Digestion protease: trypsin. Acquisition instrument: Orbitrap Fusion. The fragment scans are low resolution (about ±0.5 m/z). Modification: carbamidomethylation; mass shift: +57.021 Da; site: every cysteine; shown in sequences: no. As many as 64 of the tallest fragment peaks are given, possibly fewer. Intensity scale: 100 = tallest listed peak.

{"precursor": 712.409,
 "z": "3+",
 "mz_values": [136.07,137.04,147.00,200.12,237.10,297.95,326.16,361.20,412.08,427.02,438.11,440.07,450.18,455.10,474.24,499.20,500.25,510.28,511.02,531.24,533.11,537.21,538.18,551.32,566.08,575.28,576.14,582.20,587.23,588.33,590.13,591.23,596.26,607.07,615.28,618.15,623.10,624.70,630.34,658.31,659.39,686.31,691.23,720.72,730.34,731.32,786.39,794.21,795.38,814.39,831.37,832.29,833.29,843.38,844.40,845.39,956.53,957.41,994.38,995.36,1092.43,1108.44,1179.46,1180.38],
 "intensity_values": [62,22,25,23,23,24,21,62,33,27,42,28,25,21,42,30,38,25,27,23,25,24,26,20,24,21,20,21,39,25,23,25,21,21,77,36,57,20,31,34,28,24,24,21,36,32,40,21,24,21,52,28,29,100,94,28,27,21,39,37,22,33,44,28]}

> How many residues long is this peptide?
Length: 19 residues.

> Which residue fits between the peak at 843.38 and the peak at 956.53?
It works out to 113.15, which fits leucine or isoleucine (L/I) (residue mass 113.08).

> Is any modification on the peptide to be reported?
No, nothing to report.

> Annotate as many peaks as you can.
147.00 -> y1; 361.20 -> y3; 474.24 -> y4; 587.23 -> y5; 658.31 -> y6; 786.39 -> y7; 843.38 -> y8; 956.53 -> y9; 730.34 -> b6; 994.38 -> b8; 1108.44 -> b9; 1179.46 -> b10; 590.13 -> b10^2+; 814.39 -> b7-NH3; 831.37 -> b7 or b15^2+; 136.07 -> imm(Y); 957.41 -> y9 isotope; 1180.38 -> b10 isotope

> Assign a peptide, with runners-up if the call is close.
KPLDYLTYNALGQAILLTK
Certainty: firm, 99%

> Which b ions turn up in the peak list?
b6, b8, b9 and b10.